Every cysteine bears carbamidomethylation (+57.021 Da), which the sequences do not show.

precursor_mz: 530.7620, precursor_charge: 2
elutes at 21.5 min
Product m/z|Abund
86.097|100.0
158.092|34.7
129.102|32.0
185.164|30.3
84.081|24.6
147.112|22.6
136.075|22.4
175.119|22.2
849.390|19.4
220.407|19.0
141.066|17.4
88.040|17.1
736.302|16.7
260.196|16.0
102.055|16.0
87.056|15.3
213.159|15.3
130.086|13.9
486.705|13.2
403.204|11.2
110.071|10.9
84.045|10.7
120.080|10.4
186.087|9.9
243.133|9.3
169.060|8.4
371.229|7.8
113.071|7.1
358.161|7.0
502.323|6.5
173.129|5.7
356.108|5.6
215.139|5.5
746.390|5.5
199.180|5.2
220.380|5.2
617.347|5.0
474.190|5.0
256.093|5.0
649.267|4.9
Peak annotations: E-H2O immonium 84.045; K-NH3 immonium 84.081; L/I immonium 86.097; a1 87.056; D immonium 88.040; E immonium 102.055; y1-H2O 129.102; y1-NH3 130.086; y1 147.112; a2 158.092; b2-NH3 169.060; b2 186.087; y2 260.196; int(EDL) 358.161; y3-H2O 371.229; y4 502.323; y5 617.347; y6 746.390
Match: NAEEDLELK - 0.99
Formula: C44H73N11O19; Calculated mass: 1059.5084 Da; Mass error: +1.0 ppm; Bonds covered: 6 of 8; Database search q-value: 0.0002; From protein: DNA-directed RNA polymerase subunit (PF3D7_0318200, O77375); Residues: 1840-1848; Taxon: Plasmodium falciparum; Order not shown by the fragments: N1-A2, L6-E7

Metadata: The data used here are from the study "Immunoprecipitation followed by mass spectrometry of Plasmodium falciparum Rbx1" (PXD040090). The sample under study is from Plasmodium falciparum 3D7. Interaction partners of the Plasmodium falciparum RING-box protein Rbx1 were identified by Myc-Trap immunoprecipitation from parasites episomally expressing myc-tagged PfRbx1. Wild type D10 parasites processed the same way served as the control, with three experiments each. Sample details: genotype: episomal PfRbx1-myc expression; treatment: Myc-Trap immunoprecipitation; extract: anti-Myc immunoprecipitate eluate. The enzyme used for digestion was trypsin. Fragmentation by HCD; spectra measured on Q Exactive HF.